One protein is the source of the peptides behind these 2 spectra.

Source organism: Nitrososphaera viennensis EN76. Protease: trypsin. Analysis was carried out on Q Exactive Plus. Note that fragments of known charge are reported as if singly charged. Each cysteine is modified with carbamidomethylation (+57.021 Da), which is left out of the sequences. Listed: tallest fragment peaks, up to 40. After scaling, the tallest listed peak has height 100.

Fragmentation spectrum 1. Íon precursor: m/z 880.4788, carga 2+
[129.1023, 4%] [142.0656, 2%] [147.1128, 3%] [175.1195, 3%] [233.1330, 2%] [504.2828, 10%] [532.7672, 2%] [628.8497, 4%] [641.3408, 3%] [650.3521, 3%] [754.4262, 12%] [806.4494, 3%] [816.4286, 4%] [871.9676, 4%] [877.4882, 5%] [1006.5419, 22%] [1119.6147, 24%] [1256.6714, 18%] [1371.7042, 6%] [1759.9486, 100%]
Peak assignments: y1 +R = 175.1195; y5 = 650.3521; y7 +GV = 806.4494; y8 +A = 877.4882; y9 +E = 1006.5419; y10 +I = 1119.6147; y11 +H = 1256.6714; y11 2+ = 628.8497; y12 +D = 1371.7042; y14 2+ +FL = 816.4286; b4 = 504.2828; b5 +H = 641.3408; b6 +I = 754.4262; prec-NH3 2+ = 871.9676; prec = 1759.9486
Rank 1: KFLDHIEAGVVYVNR 0.99

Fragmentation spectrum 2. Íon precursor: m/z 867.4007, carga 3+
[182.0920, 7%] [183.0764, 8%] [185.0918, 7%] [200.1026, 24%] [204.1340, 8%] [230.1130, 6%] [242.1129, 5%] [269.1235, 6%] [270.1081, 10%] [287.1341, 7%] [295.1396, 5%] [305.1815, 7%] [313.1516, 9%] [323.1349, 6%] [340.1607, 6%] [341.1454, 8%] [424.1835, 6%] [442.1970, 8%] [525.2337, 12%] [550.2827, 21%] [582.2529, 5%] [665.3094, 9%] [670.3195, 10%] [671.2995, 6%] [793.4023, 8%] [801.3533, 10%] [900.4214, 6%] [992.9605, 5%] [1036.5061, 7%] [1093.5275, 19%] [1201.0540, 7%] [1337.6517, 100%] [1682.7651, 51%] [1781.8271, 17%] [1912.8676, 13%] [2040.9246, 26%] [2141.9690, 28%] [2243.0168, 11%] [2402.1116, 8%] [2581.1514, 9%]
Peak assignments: y2 +GK = 204.1340; y3 +T = 305.1815; y6 +SGT = 550.2827; y7 +D = 665.3094; y8 +K = 793.4023; y10 +GW = 1036.5061; y11 +G = 1093.5275; y13 +PF = 1337.6517; y16 +GCQ = 1682.7651; y17 +V = 1781.8271; y18 +M = 1912.8676; y20 +GA = 2040.9246; y21 +T = 2141.9690; y22 +T = 2243.0168; y24 2+ +SA = 1201.0540; b2 +QA = 200.1026; b3 +S = 287.1341; b2-H2O = 182.0920; b2-NH3 = 183.0764; b3-H2O = 269.1235; b3-NH3 = 270.1081; b4-H2O = 340.1607; b4-NH3 = 341.1454; b5-NH3 = 442.1970; b8-H2O = 670.3195; b8-NH3 = 671.2995; b9-H2O = 801.3533; b10-H2O = 900.4214; ASA internal = 230.1130
Rank 1: QASATTGAMVGCQPFGGWKDSGTTGK 0.99

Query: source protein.
L-glutamate gamma-semialdehyde dehydrogenase (rocA, A0A060HLX1).

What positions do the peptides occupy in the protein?
KFLDHIEAGVVYVNR (461-475), QASATTGAMVGCQPFGGWKDSGTTGK (476-501).

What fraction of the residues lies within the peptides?
41 of the 522 residues, or 8%.